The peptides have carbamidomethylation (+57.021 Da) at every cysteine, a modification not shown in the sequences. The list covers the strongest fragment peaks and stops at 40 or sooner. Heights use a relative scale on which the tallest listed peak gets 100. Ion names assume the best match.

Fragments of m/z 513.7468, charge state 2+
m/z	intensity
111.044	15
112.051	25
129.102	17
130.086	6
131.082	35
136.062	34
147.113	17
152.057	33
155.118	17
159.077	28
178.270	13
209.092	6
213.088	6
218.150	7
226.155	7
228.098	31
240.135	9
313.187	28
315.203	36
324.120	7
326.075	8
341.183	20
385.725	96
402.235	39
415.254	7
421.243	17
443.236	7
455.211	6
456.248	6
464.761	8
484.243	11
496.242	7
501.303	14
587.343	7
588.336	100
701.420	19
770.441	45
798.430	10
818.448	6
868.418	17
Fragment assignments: [(129.102, "y1-H2O+"), (130.086, "y1-NH3+"), (131.082, "a2+"), (147.113, "y1+"), (159.077, "b2+"), (218.150, "y2+"), (228.098, "b3-H3PO4+"), (315.203, "y3+"), (326.075, "b3+"), (341.183, "b4-H3PO4+"), (385.725, "y8-H3PO4++"), (402.235, "y4+"), (421.243, "y9-H3PO4++"), (464.761, "prec-H3PO4++"), (501.303, "y5+"), (588.336, "y6+"), (701.420, "y7+"), (770.441, "y8-H3PO4+"), (868.418, "y8+")]
Best hit: SAS[+79.9663]ISVSPAK
Posterior probability: 99%
Mods: phosphorylation on S3; Error: -0.4 ppm; Backbone bonds with an ion: 8 of 9; Measured neutral mass: 1025.479 Da; Order taken from the database: S1-A2

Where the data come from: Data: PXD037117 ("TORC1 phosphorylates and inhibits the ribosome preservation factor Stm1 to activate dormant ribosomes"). The study's record names Saccharomyces cerevisiae and Homo sapiens. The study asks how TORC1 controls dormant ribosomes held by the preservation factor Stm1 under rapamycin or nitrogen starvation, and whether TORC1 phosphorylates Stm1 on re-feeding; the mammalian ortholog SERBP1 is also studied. Sample details: extract: phosphopeptides (Fe(III)-IMAC enrichment). The data come from Orbitrap Fusion Lumos.